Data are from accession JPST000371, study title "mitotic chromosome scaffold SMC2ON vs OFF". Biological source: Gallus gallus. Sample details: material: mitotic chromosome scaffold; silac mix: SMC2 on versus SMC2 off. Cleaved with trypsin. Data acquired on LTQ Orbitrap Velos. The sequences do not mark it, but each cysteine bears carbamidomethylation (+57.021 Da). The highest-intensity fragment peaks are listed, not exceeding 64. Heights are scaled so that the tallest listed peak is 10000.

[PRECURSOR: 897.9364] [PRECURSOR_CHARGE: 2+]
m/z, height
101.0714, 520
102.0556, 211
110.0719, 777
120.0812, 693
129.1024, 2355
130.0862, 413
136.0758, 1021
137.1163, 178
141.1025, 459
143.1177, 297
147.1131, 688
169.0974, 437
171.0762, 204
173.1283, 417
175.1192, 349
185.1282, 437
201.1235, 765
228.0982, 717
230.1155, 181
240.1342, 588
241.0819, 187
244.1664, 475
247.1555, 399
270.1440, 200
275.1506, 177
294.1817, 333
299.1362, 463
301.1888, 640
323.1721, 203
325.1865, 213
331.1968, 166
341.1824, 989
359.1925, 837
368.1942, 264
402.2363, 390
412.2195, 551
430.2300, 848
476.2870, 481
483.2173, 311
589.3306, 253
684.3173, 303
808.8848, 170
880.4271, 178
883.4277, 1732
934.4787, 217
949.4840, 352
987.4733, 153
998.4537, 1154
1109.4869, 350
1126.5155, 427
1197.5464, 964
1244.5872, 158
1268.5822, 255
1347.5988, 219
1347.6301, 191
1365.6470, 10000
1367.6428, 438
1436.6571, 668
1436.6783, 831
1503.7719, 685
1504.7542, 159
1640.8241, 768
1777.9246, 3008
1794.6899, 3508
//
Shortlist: {"ASSLAPAAQDGPSNFSFK": "high"}
Modified residues: none; Calculated mass: 1793.8584 Da; Precursor error: -0.1 ppm; Cleavages seen: 9 of 17; Protein's organism: Gallus gallus
Fragment assignments: imm. Q 101.0714; imm. F 120.0812; y(1)-H2O 129.1024; y(1)-NH3 130.0862; internal AP-CO 141.1025; y(1) 147.1131; internal AP 169.0974; internal SL-CO 173.1283; internal LA 185.1282; internal SL 201.1235; b(3)-H2O 228.0982; internal APA 240.1342; y(2) 294.1817; internal PSN 299.1362; a(4) 331.1968; b(4)-H2O 341.1824; b(4) 359.1925; internal PAAQ 368.1942; a(5) 402.2363; b(5)-H2O 412.2195; b(5) 430.2300; internal PAAQD 483.2173; y(8) 883.4277; y(9) 998.4537; y(10)-NH3 1109.4869; y(10) 1126.5155; y(11) 1197.5464; y(12) 1268.5822; y(13)-H2O 1347.6301; y(13) 1365.6470; y(14) 1436.6783